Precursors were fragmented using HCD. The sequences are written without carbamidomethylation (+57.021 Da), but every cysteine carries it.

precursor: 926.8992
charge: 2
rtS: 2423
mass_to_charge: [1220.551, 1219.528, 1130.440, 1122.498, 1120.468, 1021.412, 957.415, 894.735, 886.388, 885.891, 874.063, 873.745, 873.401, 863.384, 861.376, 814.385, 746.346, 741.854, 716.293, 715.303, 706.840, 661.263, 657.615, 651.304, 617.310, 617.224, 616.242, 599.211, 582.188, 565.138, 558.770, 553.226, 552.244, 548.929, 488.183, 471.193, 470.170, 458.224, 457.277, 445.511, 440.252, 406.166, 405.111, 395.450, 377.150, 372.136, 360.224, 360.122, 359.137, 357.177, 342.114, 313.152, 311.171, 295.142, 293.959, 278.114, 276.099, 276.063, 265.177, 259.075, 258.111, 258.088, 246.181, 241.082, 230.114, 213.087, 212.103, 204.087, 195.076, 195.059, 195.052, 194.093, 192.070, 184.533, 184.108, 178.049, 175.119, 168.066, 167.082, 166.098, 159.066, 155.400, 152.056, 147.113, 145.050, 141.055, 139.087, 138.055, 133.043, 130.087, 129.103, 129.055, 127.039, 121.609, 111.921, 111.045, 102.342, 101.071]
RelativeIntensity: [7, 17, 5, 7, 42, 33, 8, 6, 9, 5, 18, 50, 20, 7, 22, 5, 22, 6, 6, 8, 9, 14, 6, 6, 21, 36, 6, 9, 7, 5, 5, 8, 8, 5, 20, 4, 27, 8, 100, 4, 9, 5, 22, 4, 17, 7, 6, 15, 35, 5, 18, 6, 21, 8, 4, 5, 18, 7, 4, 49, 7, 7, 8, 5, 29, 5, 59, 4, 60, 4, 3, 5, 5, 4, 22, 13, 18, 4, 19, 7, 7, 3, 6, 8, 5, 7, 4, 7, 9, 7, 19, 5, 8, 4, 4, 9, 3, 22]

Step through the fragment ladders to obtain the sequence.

Since the precursor at m/z 926.8992 has charge 2+, its neutral mass is 1851.784 Da.

y-ion series, C-terminus onward, starting at 19.018 (water plus a proton):
y1 147.113: +128.095 = K
y2 246.181: +99.068 = V
y3 360.224: +114.043 = N
y4 457.277: +97.053 = P
y5 617.310: +160.033 = C(+57.02)
y6 746.346: +129.036 = E
y7 861.376: +115.030 = D
y8 1021.412: +160.036 = C(+57.02)
y9 1120.468: +99.056 = V
y10 1219.528: +99.060 = V
Subtract the last y ion from the whole peptide (MH+): 633.26 = an unassigned stretch

The b-ion series, read from the N-terminus, with a start of 1.007 (one proton):
b2 276.099: +275.092 = a gap, perhaps M(+15.99) + Q
b3 377.150: +101.051 = T

The complement of y 1219.528 lies 257.12 from b 377.150: a gap, perhaps A + W, or E + K, or E + Q

Partial sequence: (275.092 Da)T(257.12 Da)VVCDECPNVK.

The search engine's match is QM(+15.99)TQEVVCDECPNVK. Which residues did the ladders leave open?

275.092: QM(+15.99), 275.094 by calculation
257.12: QE, 257.101 by calculation
Total: 1851.780 Da calculated, 1851.784 Da from the precursor.

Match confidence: 0.99
Peak assignments: y4 = 457.28; b2-CH4SO = 212.10; b2-NH3 = 259.08; y9 = 1120.47; b5-NH3 = 617.22; b3-H2O = 359.14; y8 = 1021.41; int(TQ) = 230.11; int(CDE) = 405.11; a1 = 101.07; y7 = 861.38; y6 = 746.35; int(PNV) = 311.17; y5 = 617.31; b4-NH3 = 488.18; y1-H2O = 129.10; b2 = 276.10; y10 = 1219.53; b3 = 377.15; b3-NH3 = 360.12; y4-NH3 = 440.25; C(cam) immonium = 133.04; y2 = 246.18; b6-H2O = 715.30; int(TQEV) = 458.22; y1 = 147.11; b2-H2O = 258.09; int(CPN) = 372.14; int(CD) = 276.06; int(QE) = 258.11; y1-NH3 = 130.09; y3 = 360.22; b6-NH3 = 716.29; b3-CH4SO = 313.15; b5-H2O = 616.24; int(QEV) = 357.18; b7-H2O = 814.39; int(CDEC) = 565.14